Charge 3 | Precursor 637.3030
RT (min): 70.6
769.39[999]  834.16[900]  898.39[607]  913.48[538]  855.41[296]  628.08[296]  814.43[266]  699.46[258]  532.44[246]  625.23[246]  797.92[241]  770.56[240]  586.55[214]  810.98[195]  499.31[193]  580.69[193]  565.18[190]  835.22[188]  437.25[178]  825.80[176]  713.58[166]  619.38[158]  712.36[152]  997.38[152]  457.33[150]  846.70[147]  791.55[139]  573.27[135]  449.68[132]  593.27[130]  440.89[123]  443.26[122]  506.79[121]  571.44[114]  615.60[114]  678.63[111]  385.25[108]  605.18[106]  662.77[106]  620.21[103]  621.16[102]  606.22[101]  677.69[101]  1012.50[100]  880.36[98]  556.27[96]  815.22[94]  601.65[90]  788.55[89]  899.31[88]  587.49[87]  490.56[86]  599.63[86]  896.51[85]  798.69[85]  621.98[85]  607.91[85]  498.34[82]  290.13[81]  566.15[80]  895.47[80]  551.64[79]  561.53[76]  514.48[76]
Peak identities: 290.13: y2 +DR, 437.25: y3 +F, 565.18: y4 +Q, 712.36: y5 +M[Oxidation], 769.39: y6 +G, 898.39: y7 +E, 997.38: y8 +V, 499.31: y8 2+, 791.55: y13 2+, 855.41: y14 2+ +Q, 443.26: b4, 814.43: b7 +ELE, 913.48: b8 +V, 457.33: b8 2+, 1012.50: b9 +V, 506.79: b9 2+, 571.44: b10 2+ +E, 810.98: b14 2+, 880.36: y7-H2O, 895.47: b8-H2O, 566.15: y4 isotope, 770.56: y6 isotope, 899.31: y7 isotope
Match: SLQNELEVVEGM[Oxidation]QFDR
Estimated confidence: 0.98
Elemental formula: C80H128N22O30S
Error: -0.8 ppm
Matched intensity: 46%
Bond coverage: 11 of 15
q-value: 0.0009
Neutral mass: 1908.887 Da
Order not fixed by the main ion series: S1-L2, E5-E7, D15-R16

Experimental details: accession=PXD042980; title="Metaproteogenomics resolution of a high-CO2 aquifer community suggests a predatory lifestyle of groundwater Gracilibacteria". Conditions of this sample: organism: groundwater microbial community; material: filtered groundwater biomass; setting: high-CO2 cold-water geyser groundwater; extract: SDS protein extract, in-gel tryptic digest. Digestion: trypsin. Acquired on LTQ Orbitrap Elite with CID. The fragment scans are low resolution (about ±0.5 m/z).